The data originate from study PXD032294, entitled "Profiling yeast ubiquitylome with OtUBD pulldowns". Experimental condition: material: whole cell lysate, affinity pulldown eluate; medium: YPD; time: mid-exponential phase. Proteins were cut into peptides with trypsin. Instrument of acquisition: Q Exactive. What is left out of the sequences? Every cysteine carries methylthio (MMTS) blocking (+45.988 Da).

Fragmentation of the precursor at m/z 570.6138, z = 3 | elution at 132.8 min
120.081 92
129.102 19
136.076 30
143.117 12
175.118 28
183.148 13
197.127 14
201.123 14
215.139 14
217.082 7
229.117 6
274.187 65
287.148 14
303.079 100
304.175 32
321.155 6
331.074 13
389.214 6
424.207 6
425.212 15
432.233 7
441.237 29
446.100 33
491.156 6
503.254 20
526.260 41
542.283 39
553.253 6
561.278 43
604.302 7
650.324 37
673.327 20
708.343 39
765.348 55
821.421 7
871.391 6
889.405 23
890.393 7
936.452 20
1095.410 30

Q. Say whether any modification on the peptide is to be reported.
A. No modifications to list.

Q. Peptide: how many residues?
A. Its length is 13 residues.

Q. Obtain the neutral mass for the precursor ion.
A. That works out to 1708.820 Da: (m/z − 1.00728) × 3.

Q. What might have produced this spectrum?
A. RFQEFLDTFTSYR
Confidence: 99%

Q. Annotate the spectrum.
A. 120.081 imm(F) | 136.076 imm(Y) | 175.118 y(1) | 201.123 int LD-CO | 217.082 int DT | 229.117 int LD | 287.148 b(2)-NH3 | 304.175 b(2) | 321.155 y(2)-NH3 | 425.212 y(3) | 432.233 b(3) | 526.260 y(4) | 561.278 b(4) | 673.327 y(5) | 708.343 b(5) | 821.421 b(6) | 871.391 y(7)-H2O | 889.405 y(7) | 936.452 b(7)

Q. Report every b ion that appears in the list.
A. b2, b3, b4, b5, b6 and b7.